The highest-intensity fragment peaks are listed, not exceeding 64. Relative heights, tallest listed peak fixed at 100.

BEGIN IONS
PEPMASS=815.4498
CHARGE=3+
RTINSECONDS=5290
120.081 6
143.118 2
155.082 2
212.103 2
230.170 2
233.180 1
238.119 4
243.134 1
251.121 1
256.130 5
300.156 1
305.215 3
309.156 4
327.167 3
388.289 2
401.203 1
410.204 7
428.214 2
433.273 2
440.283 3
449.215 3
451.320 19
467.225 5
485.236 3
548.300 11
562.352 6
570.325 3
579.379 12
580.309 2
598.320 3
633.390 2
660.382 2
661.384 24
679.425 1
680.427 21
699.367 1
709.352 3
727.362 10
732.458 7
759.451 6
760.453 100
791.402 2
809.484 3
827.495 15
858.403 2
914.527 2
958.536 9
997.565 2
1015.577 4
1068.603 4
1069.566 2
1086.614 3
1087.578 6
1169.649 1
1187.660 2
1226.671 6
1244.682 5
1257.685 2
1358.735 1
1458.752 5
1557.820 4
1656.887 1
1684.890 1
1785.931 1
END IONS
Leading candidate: [TMTpro]-QDLVPGTATGLEMFTQK[TMTpro]
Confidence in the match: 99%
Close rivals: nothing close
Mods: a TMTpro tag on the N-terminus and a TMTpro tag on K17
Molecular formula: C96[13C]14H180N22[15N]4O33S
Precursor error: -0.1 ppm
Cleavages seen: 15 of 16
Measured neutral mass: 2443.328 Da
Residues whose order the peaks leave open: P5-G6
Ions assigned:
| m/z | ion |
|---|---|
| 760.453 | b4 |
| 661.384 | b3 |
| 680.427 | y3 |
| 451.320 | y1 |
| 827.495 | y4 |
| 579.379 | y2 |
| 548.300 | b2 |
| 958.536 | y5 |
| 732.458 | a4 |
| 120.081 | imm(F) |
| 1226.671 | b10-H2O |
| 1087.578 | y6 |
| 562.352 | y2-NH3 |
| 1244.682 | b10 |
| 256.130 | internal PGT |
| 238.119 | internal PGT-H2O |
| 1015.577 | b7 |
| 1068.603 | b8-H2O |
| 327.167 | internal PGTA |
| 1086.614 | b8 |
| 485.236 | internal PGTATG |
| 305.215 | intact tag |
| 809.484 | y4-H2O |
| 428.214 | internal PGTAT |
| 433.273 | b1 |
| 1257.685 | y8 |
| 155.082 | internal PG |
| 1187.660 | b9 |
| 914.527 | b6 |
| 633.390 | a3 |
| 997.565 | b7-H2O |
| 1358.735 | y9 |
| 1684.890 | y13 |
| 401.203 | internal TGLE |
| 243.134 | internal LE |
| 300.156 | internal GLE |
| 1169.649 | b9-H2O |

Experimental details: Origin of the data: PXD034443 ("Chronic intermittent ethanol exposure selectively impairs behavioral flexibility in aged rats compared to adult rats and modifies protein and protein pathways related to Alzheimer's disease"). The sample originates from Rattus norvegicus. Conditions of this sample: material: hippocampus; time: aged (70 weeks old at start); tmt mix: ethanol gavage and water gavage rats; fraction: 7. Digest: trypsin. Data were collected on Q Exactive HF.